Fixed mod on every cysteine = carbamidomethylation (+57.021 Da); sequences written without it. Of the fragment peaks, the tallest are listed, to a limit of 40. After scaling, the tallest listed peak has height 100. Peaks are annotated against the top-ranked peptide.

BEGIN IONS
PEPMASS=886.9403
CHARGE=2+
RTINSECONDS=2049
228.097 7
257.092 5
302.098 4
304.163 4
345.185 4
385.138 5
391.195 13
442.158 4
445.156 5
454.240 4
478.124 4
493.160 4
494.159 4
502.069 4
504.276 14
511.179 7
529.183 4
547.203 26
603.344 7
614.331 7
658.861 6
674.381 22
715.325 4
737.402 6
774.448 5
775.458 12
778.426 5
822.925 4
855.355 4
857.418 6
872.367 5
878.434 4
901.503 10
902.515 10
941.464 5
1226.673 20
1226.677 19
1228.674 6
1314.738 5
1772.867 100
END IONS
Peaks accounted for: 302.098 b3 | 304.163 y2 | 385.138 b4-H2O | 391.195 y3 | 442.158 b5-H2O | 504.276 y4 | 529.183 b6-H2O | 547.203 b6 | 603.344 y5 | 674.381 y6 | 872.367 b9 | 878.434 precursor-NH3(2+) | 901.503 y8 | 1226.673 y11 | 1772.867 precursor
Shortlist: {"EGDTGSPEVQVAVLSER": "99%"}
Modifications: none
Calculated monoisotopic mass: 1771.8588 Da
Error: +4.1 ppm
Matched intensity: 61%
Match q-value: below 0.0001
Residues the ladder does not order: E1-D3, T4-S6, P7-V9, Q10-V11, E16-R17

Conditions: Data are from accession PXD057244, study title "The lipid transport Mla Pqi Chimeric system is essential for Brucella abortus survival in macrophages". Sample: Brucella abortus. The peptides come from proteins digested with trypsin. The spectra were recorded on timsTOF Pro.